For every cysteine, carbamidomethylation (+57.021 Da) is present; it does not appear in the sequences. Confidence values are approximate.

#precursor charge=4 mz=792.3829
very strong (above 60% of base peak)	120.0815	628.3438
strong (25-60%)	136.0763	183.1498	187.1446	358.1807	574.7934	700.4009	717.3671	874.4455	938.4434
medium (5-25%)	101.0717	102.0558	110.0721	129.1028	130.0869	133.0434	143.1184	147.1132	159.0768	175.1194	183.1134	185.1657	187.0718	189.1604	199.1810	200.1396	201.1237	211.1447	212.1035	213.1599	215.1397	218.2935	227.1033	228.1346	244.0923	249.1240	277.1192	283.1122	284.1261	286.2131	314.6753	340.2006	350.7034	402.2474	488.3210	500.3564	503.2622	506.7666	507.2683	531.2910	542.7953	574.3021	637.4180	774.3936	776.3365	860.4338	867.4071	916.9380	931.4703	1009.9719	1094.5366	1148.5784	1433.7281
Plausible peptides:
1. FEEGM[Oxidation]TVK[GG]HCALSLVGEPIM[Oxidation]YPEINR (confidence 0.90)
PTMs: oxidation on M5, a diglycine remnant of ubiquitin on K8 and oxidation on M20
Molecular formula: C137H216N36O44S3
Error: +2.9 ppm
Cleavages seen: 9 of 25
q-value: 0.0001
Precursor neutral mass: 3165.502 Da
Fragment ions:
* 102.0558 = imm(E)
* 110.0721 = imm(H)
* 120.0815 = imm(F)
* 133.0434 = imm(C(cam))
* 136.0763 = imm(Y)
* 159.0768 = int EG-CO
* 175.1194 = y1
* 183.1134 = int TV-H2O
* 183.1498 = int PI-CO
* 185.1657 = int LV-CO
* 187.0718 = int EG
* 200.1396 = int IN-CO
* 201.1237 = int TV
* 211.1447 = int PI
* 213.1599 = int LV
* 227.1033 = int EP
* 228.1346 = int IN
* 249.1240 = a2
* 277.1192 = b2
* 284.1261 = int GEP
* 314.6753 = y5²⁺
* 358.1807 = int PIM[Oxidation]
* 402.2474 = y3
* 531.2910 = y4
* 542.7953 = y9-CH4SO²⁺
* 574.7934 = y9²⁺
* 628.3438 = y5
* 717.3671 = y12²⁺
* 867.4071 = b14²⁺
* 874.4455 = y7-CH4SO
* 916.9380 = b15²⁺
* 938.4434 = y7
* 1009.9719 = b17²⁺
* 1148.5784 = y9

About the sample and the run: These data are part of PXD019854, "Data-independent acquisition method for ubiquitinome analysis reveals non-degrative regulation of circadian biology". The sample originates from Homo sapiens. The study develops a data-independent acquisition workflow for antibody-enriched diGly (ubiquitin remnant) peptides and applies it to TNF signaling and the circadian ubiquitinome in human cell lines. Sample conditions: strain: U2OS; material: cells; treatment: MG132 (proteasome inhibitor); dose: 10 µM; time: 4 h; medium: DMEM with 10% fetal bovine serum; extract: diGly (K-ε-GG) antibody enrichment; fraction: pool P2. Protein digestion was performed with trypsin. Setup: Q Exactive, HCD.